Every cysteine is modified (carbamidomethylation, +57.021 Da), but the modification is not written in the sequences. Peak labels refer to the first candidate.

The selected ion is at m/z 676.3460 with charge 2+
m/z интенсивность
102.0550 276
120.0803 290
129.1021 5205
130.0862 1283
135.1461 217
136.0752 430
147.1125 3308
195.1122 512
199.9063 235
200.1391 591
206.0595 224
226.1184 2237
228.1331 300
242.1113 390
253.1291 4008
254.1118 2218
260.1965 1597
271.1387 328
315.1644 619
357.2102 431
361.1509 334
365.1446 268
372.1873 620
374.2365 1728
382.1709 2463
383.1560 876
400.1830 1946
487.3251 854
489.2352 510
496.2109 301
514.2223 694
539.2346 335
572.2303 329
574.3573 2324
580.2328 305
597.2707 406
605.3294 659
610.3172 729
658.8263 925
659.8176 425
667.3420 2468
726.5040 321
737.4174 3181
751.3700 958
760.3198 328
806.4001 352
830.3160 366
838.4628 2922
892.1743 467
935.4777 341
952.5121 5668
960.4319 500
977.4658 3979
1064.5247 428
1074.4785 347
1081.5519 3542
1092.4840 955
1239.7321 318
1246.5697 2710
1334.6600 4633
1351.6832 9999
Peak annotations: y1 at 147.1125; y2 at 260.1965; y3 at 374.2365; y4 at 487.3251; y5 at 574.3573; y6 at 737.4174; y7 at 838.4628; y8 at 952.5121; y9 at 1081.5519; y10++ at 605.3294; b2 at 271.1387; b3 at 400.1830; b4 at 514.2223; b9 at 1092.4840; y1-H2O at 129.1021; y1-NH3 at 130.0862; y3-NH3 at 357.2102; y8-NH3 at 935.4777; y9-NH3 at 1064.5247; b2-H2O at 253.1291; b2-NH3 at 254.1118; b3-H2O at 382.1709; b3-NH3 at 383.1560; b4-H2O at 496.2109; b5-H2O at 597.2707; b6-H2O at 760.3198; b8-H2O at 960.4319; b9-H2O at 1074.4785; a3 at 372.1873; precursor-H2O++ at 667.3420; precursor at 1351.6832; int(LN-CO) at 200.1391; int(LN) at 228.1331; int(SLN) at 315.1644; immonium E at 102.0550; immonium Y at 136.0752
Ranking:
1. (fo)-NKENTYSLNIK - 0.90
Modified residues: formylation on the N-terminus | Calculated monoisotopic mass: 1350.6779 Da | Precursor error: -0.4 ppm | Intensity explained: 74% | Backbone bonds with an ion: 10 of 10 | Protein match: Carboxyl-terminal processing protease (SAMN05444388_101511, A0A1M5GQG6) | Position in protein: 624-634 | Protein's organism: Flavobacterium johnsoniae | Precursor neutral mass: 1350.677 Da

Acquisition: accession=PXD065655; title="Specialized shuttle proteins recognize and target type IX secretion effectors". Sample source (organism): Flavobacterium johnsoniae. The study asks which PorP/SprF-like shuttle proteins recognize Type B C-terminal domains (CTDs) of type IX secretion substrates in Flavobacterium johnsoniae. Strains producing sfGFP fused to various CTDs, or periplasmic sfGFP as a control, were cross-linked and anti-GFP pull-downs were analysed by label-free quantitative proteomics, with three biological replicates each injected three times. Recorded for this sample: strain: CJ1827 (streptomycin-resistant derivative of ATCC 17061); material: cell lysate; medium: Casitone Yeast Extract (CYE); extract: anti-GFP co-immunoprecipitation after DSSO cross-linking. Protease: trypsin. Which instrument? Q Exactive Plus. Fragment m/z values are singly charged equivalents where a charge could be assigned, and as recorded otherwise.